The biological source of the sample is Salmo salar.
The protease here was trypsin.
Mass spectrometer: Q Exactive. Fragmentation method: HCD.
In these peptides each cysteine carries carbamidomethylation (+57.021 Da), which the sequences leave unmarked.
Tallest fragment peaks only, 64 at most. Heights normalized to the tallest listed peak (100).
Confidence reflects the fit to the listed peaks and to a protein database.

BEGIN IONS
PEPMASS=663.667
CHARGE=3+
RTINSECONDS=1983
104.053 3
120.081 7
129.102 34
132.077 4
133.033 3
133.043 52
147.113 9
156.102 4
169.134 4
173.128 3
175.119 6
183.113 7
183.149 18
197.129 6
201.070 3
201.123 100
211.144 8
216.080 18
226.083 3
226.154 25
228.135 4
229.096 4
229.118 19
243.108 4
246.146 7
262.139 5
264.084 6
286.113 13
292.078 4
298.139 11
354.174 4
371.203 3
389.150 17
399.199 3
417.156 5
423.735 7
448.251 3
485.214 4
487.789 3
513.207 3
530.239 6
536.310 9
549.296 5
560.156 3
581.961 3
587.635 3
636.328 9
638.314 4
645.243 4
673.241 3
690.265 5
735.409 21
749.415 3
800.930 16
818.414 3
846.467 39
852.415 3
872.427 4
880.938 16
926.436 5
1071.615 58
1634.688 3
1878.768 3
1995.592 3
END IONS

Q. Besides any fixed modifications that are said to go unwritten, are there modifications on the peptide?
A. No, there is none to report.

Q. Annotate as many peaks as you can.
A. imm M (104.053) | imm C(cam) (133.043) | y1 (175.119) | internal IP-CO (183.149) | a2 (201.123) | internal IP (211.144) | internal PK (226.154) | internal NI (228.135) | b2 (229.118) | internal CM-CO (264.084) | internal GNN (286.113) | internal CM (292.078) | b3 (389.150) | internal GNNI (399.199) | internal MGNN (417.156) | y8^2+ (423.735) | y4 (448.251) | y9^2+ (487.789) | y10^2+ (536.310) | y5 (549.296) | y6 (636.328) | b6-H2O (673.241) | y14^2+ (735.409) | y7 (749.415) | y15^2+ (800.930) | y8 (846.467) | y16-NH3^2+ (872.427) | y16^2+ (880.938) | y10 (1071.615)

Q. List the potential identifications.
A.
* DLCMGNNIPKPLSTATTR 99%

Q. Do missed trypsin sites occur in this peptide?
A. None present.

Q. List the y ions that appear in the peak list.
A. y1, y4, y5, y6, y7, y8, y9, y10, y14, y15 and y16.